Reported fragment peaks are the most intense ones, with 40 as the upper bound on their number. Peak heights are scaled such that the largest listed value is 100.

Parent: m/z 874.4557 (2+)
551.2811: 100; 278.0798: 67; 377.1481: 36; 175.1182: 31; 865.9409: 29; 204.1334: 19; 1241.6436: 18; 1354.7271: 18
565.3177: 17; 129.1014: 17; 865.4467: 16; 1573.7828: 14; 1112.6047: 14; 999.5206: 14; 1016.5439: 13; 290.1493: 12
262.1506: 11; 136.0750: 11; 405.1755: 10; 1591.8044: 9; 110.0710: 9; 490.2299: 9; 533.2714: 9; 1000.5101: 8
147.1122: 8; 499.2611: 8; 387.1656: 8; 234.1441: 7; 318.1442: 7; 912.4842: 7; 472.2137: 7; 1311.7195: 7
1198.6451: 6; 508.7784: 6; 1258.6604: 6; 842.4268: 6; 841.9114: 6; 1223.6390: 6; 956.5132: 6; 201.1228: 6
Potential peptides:
1. M[+31.9898]NVLELSEQEIVRR, probability 35%
Observed mass: 1746.897 Da
Peak assignments: y1 (175.1182), y8 (1016.5439), y8²⁺ (508.7784), y9²⁺ (565.3177), y10 (1258.6604), b2 (278.0798), b3 (377.1481), b4 (490.2299), b13 (1573.7828), y7-NH3 (912.4842), y8-NH3 (999.5206), y9-NH3 (1112.6047), y10-NH3 (1241.6436), y11-NH3 (1354.7271), p-H2O²⁺ (865.4467), p-NH3²⁺ (865.9409), internal LS (201.1228)

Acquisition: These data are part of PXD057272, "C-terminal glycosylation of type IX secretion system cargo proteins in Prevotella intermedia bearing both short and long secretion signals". Sample: Prevotella intermedia ATCC 25611 = DSM 20706. The study characterises C-terminal glycosylation and signal cleavage of type IX secretion system cargo proteins in Prevotella intermedia, which carry short or long C-terminal signal domains. Membrane and outer membrane vesicle fractions were partially deglycosylated, separated by SDS-PAGE into gel segments and analysed by LC-MS/MS; culture fluid proteins below 10 kDa were analysed to locate cleavage sites. Conditions of this sample: strain: ATCC 25611; medium: brain-heart infusion and tryptic soy broth with hemin, vitamin K and cysteine; time: 24 h growth. Protease used: trypsin. MS used: Orbitrap Fusion Lumos.